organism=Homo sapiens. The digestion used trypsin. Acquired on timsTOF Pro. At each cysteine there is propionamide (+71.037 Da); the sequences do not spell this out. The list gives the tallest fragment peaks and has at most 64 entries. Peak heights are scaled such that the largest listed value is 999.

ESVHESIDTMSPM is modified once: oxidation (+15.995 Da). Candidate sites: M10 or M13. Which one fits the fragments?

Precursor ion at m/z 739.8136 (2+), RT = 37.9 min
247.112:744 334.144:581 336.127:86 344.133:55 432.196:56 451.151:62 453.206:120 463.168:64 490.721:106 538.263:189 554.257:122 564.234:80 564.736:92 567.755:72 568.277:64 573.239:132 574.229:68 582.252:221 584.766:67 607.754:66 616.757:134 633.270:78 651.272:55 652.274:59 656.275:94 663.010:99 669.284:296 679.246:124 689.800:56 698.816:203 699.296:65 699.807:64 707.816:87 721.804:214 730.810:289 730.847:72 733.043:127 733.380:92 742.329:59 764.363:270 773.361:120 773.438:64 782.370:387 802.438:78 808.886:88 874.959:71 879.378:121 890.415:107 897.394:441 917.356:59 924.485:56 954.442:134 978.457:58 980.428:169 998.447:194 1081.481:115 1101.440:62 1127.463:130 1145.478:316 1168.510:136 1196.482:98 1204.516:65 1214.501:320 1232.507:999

Localization to M10 is in line with y(2) at 247.112, y(3) at 334.144 and b(11) at 1232.507; localization to M13 is not. The modified residue is M10: ESVHESIDTM(ox)SPM.

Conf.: 0.99
Peak identities: b(11) 1232.51 | y(2) 247.11 | y(3) 334.14 | b(8) 897.39 | b(7) 782.37 | b(11)-H2O 1214.50 | b(10) 1145.48 | b(6) 669.28 | precursor-H2O++ 730.81 | b(7)-H2O 764.36 | b(5) 582.25 | b(9) 998.45 | b(9)-H2O 980.43 | b(11)-CH4SO 1168.51 | b(11)++ 616.76 | b(10)++ 573.24 | b(10)-H2O 1127.46 | y(6)-H2O 679.25 | a(5) 554.26 | b(8)-H2O 879.38 | b(4) 453.21 | b(10)-CH4SO 1081.48 | b(9)-H2O++ 490.72 | b(12)-H2O++ 656.28 | precursor-CH4SO++ 707.82 | b(5)-H2O 564.23 | b(11)-H2O++ 607.75 | a(11) 1204.52 | y(4)-H2O 463.17 | internal DTM(ox)S 451.15 | b(6)-H2O 651.27